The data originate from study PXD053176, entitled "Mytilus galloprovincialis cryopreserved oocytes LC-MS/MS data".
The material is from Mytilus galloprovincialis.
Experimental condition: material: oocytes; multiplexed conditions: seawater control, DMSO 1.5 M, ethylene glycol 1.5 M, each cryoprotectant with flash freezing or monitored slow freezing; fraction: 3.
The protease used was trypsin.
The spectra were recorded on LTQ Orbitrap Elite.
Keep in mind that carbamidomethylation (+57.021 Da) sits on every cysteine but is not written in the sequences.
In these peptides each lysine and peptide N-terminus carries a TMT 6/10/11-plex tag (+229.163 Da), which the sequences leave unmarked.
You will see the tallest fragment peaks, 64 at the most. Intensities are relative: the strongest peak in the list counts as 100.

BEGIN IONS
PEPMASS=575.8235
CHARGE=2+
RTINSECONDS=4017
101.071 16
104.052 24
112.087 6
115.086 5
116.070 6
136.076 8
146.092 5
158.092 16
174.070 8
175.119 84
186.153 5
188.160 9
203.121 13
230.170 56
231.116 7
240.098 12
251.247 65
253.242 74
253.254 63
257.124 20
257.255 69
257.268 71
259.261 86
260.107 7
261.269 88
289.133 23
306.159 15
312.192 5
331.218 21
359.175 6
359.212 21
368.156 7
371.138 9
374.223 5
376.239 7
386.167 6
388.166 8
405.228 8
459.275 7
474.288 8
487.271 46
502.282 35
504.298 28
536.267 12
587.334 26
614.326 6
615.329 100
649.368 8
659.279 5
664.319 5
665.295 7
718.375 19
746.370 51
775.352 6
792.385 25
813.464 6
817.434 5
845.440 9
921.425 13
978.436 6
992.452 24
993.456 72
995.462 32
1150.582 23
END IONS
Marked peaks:
| m/z | ion |
|---|---|
| 175.119 | y1 |
| 649.368 | y5 |
| 374.223 | b2 |
| 502.282 | b3 |
| 813.464 | b6 |
| 158.092 | y1-NH3 |
| 474.288 | a3 |
| 101.071 | imm. Q |
| 112.087 | imm. R-NH3 |
| 136.076 | imm. Y |
| 230.170 | intact tag |
Assignment: GSQPLTYR (prob. 90%)
Modified residues: only the fixed ones | Formula: C48[13C]4H84N13[15N]O15 | Theoretical neutral mass: 1149.6345 Da | Precursor error: -1.8 ppm | Explained intensity: 16% | Bonds covered: 4 of 7 | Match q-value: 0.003 | Protein: Mannosyl-oligosaccharide glucosidase (MGAL_10B082027, A0A8B6FVC7) | Organism: Mytilus galloprovincialis | Order not fixed by the main ion series: G1-S2, P4-T6
Likely co-fragmented peptide: EQQMVMR (2+), giving y2 306.159, y3 405.228, b2 487.271, y4 536.267, b3 615.329, b4 746.370, y6 792.385, b5 845.440